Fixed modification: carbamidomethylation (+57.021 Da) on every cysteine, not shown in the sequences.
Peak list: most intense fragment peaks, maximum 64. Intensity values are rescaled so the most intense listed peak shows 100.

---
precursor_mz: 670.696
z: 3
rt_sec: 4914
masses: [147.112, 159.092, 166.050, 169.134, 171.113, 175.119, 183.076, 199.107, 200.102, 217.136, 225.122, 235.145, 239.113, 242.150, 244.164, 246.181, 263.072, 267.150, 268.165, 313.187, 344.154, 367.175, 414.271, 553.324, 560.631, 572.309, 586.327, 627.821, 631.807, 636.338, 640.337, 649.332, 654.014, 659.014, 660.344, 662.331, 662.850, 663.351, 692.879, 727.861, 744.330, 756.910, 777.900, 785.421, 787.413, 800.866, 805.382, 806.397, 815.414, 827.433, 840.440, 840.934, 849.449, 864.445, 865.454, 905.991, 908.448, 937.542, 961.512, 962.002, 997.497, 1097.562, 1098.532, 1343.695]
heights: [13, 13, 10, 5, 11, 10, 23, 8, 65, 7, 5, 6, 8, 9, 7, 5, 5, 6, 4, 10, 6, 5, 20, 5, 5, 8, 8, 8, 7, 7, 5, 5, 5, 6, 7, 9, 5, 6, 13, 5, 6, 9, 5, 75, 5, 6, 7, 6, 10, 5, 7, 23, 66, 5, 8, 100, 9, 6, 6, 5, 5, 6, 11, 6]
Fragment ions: y1 +R at 175.12 | y9++ at 572.31 | y10++ +Q at 636.34 | y11++ +L at 692.88 | y12++ +Q at 756.91 | y13++ +G at 785.42 | y14++ +Q at 849.45 | y15++ +L at 905.99 | b2 +AQ at 200.10 | b3 +L at 313.19 | y10-NH3++ at 627.82 | y14-H2O++ at 840.44 | y14-NH3++ at 840.93 | y16-NH3++ at 961.51 | b2-NH3 at 183.08 | int(QL) at 242.15
Plausible peptides:
1. AQLQGQLQQEREELLAR [confident, 99%]
Modified residues: none
Calculated monoisotopic mass: 2009.0654 Da
Intensity explained: 57%
Backbone bonds with an ion: 8 of 16
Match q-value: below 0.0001
Protein: Rootletin (Crocc, Q8CJ40)
Location: 1015-1031
Species: Mus musculus
Precursor neutral mass: 2009.066 Da
Residues whose order the peaks leave open: A1-Q2, Q9-A16

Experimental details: The material is from Mus musculus. Experimental condition: material: retina; genotype: wild type; health: healthy; time: postnatal day 38; setting: dark rearing to postnatal day 28, then cyclic light rearing for 9 days; sex: female. Protein digestion was performed with trypsin. Mass spectrometer Q Exactive, fragmentation HCD.